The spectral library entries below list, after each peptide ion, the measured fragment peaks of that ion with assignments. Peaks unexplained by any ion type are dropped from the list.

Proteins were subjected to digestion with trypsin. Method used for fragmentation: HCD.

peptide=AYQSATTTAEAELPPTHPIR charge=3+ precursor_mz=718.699
[
110.072/10 "H immonium"
136.076/100 "Y immonium"
175.120/30 "y1"
207.114/30 "a2"
235.108/9 "b2"
363.167/4 "b3"
385.258/9 "y3"
409.240/21 "y7 2+"
800.451/3 "y7-NH3"
817.471/77 "y7"
930.561/12 "y8"
1059.604/9 "y9"
1130.639/9 "y10"
1259.677/7 "y11"
1330.708/5 "y12"
1337.621/3 "b13"
]
ID confidence: confident, 99%

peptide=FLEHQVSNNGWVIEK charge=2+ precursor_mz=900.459
[
110.072/91 "H immonium"
120.081/38 "F immonium"
129.103/100 "y1-H2O"
130.087/41 "y1-NH3"
147.114/83 "y1"
159.092/53 "W immonium"
233.167/13 "a2"
258.145/22 "y2-H2O"
261.162/10 "b2"
276.157/20 "y2"
389.245/21 "y3"
655.325/18 "b5"
754.388/18 "b6"
1046.532/17 "y9"
1126.531/24 "b10"
1145.595/18 "y10"
1273.661/10 "y11"
1411.683/14 "b12"
]
ID confidence: confident, 99%

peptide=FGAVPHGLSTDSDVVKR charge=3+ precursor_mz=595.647
[
110.072/24 "H immonium"
120.081/100 "F immonium"
129.067/2 "GA internal"
143.119/9 "AV-CO internal"
158.093/3 "y1-NH3"
167.094/2 "HG-CO internal"
171.114/2 "AV internal"
175.120/24 "y1"
177.103/8 "a2"
183.114/2 "LS-H2O internal"
195.089/7 "HG internal"
201.124/3 "LS internal"
205.098/31 "b2"
207.126/6 "PH-CO internal"
228.135/3 "GAV internal"
235.120/23 "PH internal"
240.135/2 "GLS-H2O internal"
251.180/2 "y4 2+"
258.145/3 "GLS internal"
276.135/29 "b3"
292.140/4 "PHG internal"
303.215/5 "y2"
308.172/2 "HGL internal"
347.208/6 "a4"
352.210/4 "y6 2+"
375.206/2 "b4"
402.283/8 "y3"
492.260/2 "PHGLS internal"
501.353/11 "y4"
588.820/3 "y11 2+"
598.370/74 "y5-H2O"
616.381/5 "y5"
648.340/2 "y12-H2O 2+"
657.347/18 "y12 2+"
696.867/8 "y13-H2O 2+"
703.414/13 "y6"
705.873/22 "y13 2+"
818.441/7 "y7"
819.439/9 "y16 2+"
919.489/6 "y8"
1006.520/13 "y9"
1119.603/6 "y10"
1158.621/2 "y11-H2O"
1159.606/2 "y11-NH3"
1176.627/26 "y11"
1313.688/4 "y12"
1410.737/3 "y13"
]
ID confidence: confident, 99%

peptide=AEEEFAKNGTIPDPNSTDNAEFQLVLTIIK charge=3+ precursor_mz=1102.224
[
120.081/100 "F immonium"
129.103/98 "y1-H2O"
130.087/29 "y1-NH3"
147.113/64 "y1"
173.093/22 "a2"
187.145/22 "y3 2+"
201.088/37 "b2"
260.198/42 "y2"
299.138/22 "PNS internal"
330.130/14 "b3"
373.283/22 "y3"
424.182/20 "PDPN internal"
459.176/25 "b4"
474.330/49 "y4"
511.217/16 "PDPNS internal"
587.421/45 "y5"
606.239/21 "b5"
677.276/28 "b6"
686.486/31 "y6"
799.570/22 "y7"
805.370/15 "b7"
943.514/19 "y17-NH3 2+"
952.020/34 "y17 2+"
1058.067/25 "y19 2+"
1060.469/18 "b10-NH3"
1173.561/35 "b11-NH3"
1274.788/22 "y11"
1503.846/21 "y13"
1504.845/21 "y13 13C"
1691.927/17 "y15"
]
ID confidence: confident, 99%

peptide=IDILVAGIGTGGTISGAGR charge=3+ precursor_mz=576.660
[
175.119/31 "y1"
201.125/26 "a2"
215.114/7 "y2-NH3"
229.119/28 "b2"
232.142/21 "y2"
342.203/39 "b3"
360.202/20 "y4"
447.234/100 "y5"
455.289/10 "b4"
458.237/9 "y11-H2O 2+"
543.291/10 "y6-NH3"
560.320/30 "y6"
578.813/7 "y14-H2O 2+"
661.366/9 "y7"
682.416/9 "b7"
685.367/7 "y16-NH3 2+"
718.391/16 "y8"
775.406/32 "y9"
876.462/7 "y10"
915.467/25 "y11-H2O"
933.485/26 "y11"
1085.576/7 "y13-H2O"
]
ID confidence: confident, 99%